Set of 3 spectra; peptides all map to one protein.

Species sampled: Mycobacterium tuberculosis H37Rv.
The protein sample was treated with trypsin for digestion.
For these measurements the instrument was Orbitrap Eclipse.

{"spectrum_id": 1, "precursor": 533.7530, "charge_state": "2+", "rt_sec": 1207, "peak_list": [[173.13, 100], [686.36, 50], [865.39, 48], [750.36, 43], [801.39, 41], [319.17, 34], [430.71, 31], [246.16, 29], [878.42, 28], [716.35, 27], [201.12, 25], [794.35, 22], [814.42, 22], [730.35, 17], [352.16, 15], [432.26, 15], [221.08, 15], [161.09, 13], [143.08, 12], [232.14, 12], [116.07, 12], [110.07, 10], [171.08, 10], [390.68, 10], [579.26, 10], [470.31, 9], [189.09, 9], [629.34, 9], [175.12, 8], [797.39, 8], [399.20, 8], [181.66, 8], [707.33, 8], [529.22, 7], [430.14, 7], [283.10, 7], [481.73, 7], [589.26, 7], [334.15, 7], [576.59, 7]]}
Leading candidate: STQGNM[+15.9949]ISGR
Confidence in the match: very strong, 99%
Alternatives: -
Peak annotations: 175.12 y1; 232.14 y2; 319.17 y3; 432.26 y4; 750.36 y7; 878.42 y8; 189.09 b2; 629.34 y6-CH4SO; 686.36 y7-CH4SO; 814.42 y8-CH4SO; 430.71 y8-H2O²⁺; 171.08 b2-H2O; 161.09 a2

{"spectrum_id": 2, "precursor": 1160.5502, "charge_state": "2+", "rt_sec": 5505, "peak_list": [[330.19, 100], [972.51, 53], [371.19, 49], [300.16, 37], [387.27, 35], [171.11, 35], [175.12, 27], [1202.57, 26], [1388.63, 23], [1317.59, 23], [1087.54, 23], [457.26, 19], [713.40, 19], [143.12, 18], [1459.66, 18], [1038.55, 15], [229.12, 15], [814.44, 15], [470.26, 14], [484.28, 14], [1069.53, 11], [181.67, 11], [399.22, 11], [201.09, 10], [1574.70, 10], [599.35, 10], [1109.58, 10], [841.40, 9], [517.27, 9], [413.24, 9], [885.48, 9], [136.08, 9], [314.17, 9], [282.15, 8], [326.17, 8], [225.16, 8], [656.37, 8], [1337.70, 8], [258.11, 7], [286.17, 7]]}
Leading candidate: VAVEALYDAADDDSATGGPDLVR
Confidence in the match: strong, 95%
Alternatives: -
Peak annotations: 175.12 y1; 387.27 y3; 599.35 y5; 656.37 y6; 713.40 y7; 814.44 y8; 885.48 y9; 972.51 y10; 1087.54 y11; 1202.57 y12; 1317.59 y13; 1388.63 y14; 1459.66 y15; 1574.70 y16; 171.11 b2; 399.22 b4; 470.26 b5; 1069.53 y11-H2O; 143.12 a2; 201.09 int EA; 229.12 int VE; 258.11 int DAA; 282.15 int AVE-H2O; 300.16 int AVE; 314.17 int EAL; 326.17 int PDL; 371.19 int AVEA; 136.08 Imm-Y

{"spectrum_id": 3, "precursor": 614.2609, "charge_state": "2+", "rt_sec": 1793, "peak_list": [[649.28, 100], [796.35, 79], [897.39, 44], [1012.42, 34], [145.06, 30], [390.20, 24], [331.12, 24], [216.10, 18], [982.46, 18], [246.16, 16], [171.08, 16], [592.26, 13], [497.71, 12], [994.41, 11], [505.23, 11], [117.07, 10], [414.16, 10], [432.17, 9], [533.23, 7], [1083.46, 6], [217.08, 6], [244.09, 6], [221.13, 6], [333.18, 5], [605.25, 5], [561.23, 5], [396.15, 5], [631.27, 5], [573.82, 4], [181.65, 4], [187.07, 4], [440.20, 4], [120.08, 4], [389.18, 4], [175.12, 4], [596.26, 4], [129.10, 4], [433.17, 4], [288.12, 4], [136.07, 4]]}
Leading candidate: SGADTFGSDGGEK
Confidence in the match: very strong, 99%
Alternatives: -
Peak annotations: 333.18 y3; 390.20 y4; 505.23 y5; 592.26 y6; 649.28 y7; 796.35 y8; 897.39 y9; 1012.42 y10; 1083.46 y11; 145.06 b2; 216.10 b3; 331.12 b4; 432.17 b5; 129.10 y1-H2O; 288.12 y6-NH3²⁺; 631.27 y7-H2O; 440.20 y9-H2O²⁺; 994.41 y10-H2O; 497.71 y10-H2O²⁺; 533.23 y11-H2O²⁺; 414.16 b5-H2O; 561.23 b6-H2O; 117.07 a2; 605.25 p-H2O²⁺; 187.07 int AD; 217.08 int DT; 244.09 int GAD; 120.08 Imm-F

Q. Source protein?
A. Proteasome subunit beta (prcB, P9WHT9).

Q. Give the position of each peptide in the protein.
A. STQGNMISGR (77-86), VAVEALYDAADDDSATGGPDLVR (223-245), SGADTFGSDGGEK (279-291).

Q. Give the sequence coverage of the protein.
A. 16% (46 of 291 residues).